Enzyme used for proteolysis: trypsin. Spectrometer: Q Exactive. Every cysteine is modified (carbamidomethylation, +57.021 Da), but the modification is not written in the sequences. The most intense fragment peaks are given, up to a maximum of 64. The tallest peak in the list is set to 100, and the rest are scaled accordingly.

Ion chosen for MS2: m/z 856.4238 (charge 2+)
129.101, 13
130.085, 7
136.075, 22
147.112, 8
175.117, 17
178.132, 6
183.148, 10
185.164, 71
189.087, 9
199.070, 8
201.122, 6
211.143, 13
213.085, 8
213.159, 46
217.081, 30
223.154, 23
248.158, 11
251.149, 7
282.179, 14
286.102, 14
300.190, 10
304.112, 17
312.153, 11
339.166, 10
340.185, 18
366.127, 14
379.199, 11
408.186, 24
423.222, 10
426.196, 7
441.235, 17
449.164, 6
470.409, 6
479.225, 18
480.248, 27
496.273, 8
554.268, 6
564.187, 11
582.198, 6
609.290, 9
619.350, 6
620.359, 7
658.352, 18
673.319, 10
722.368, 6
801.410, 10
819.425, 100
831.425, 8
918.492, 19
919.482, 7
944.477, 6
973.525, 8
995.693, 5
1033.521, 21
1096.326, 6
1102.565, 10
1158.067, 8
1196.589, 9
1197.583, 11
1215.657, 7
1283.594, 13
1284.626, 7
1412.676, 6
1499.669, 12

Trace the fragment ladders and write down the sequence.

A precursor at m/z 856.4238 with charge 2+ means a neutral mass of 1710.833 Da.

y ladder from the C-terminus, baseline water + proton = 19.018:
y1 147.112: +128.094 = K
y2 248.158: +101.046 = T
y3 379.199: +131.041 = M
y4 480.248: +101.049 = T
y5 609.290: +129.042 = E
y6 722.368: +113.078 = L/I
y7 819.425: +97.057 = P
y8 918.492: +99.067 = V
y9 1033.521: +115.029 = D
y10 1196.589: +163.068 = Y
y12 1412.676: +216.087 = a mass that would fit D + T, or E + S
From the last y ion to the intact peptide (MH+): 299.16 = a mass that would fit L/I + W

In the b series, reading runs from the N-terminus and begins at a proton (1.007):
b2 213.159: +212.152 = a mass that would fit L/I + V
b3 300.190: +87.031 = S

These steps get as far as (212.152 Da)S(216.087 Da)YDVPLETMTK, leaving the gaps open. I and L are not distinguished.

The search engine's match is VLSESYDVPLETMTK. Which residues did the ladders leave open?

Gap 212.152 -> VL (212.152)
Gap 216.087 -> ES (216.075)
Its calculated mass is 1710.839 Da, and the precursor gives 1710.833.

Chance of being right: 0.99
Peak assignments: y1-H2O (129.10); y1-NH3 (130.09); imm(Y) (136.08); y1 (147.11); PL-CO internal (183.15); a2 (185.16); SE-CO internal (189.09); SE-H2O internal (199.07); LS internal (201.12); PL internal (211.14); b2 (213.16); SE internal (217.08); y2 (248.16); b3-H2O (282.18); SES-H2O internal (286.10); b3 (300.19); SES internal (304.11); DVP internal (312.15); PLE internal (340.19); SYD internal (366.13); y3 (379.20); PLET internal (441.24); y4 (480.25); y5 (609.29); PLETMT internal (673.32); y6 (722.37); y7-H2O (801.41); y7 (819.43); y8 (918.49); y9 (1033.52); y10 (1196.59); y10 M+1 (1197.58); y11 (1283.59); y12 (1412.68); y13 (1499.67)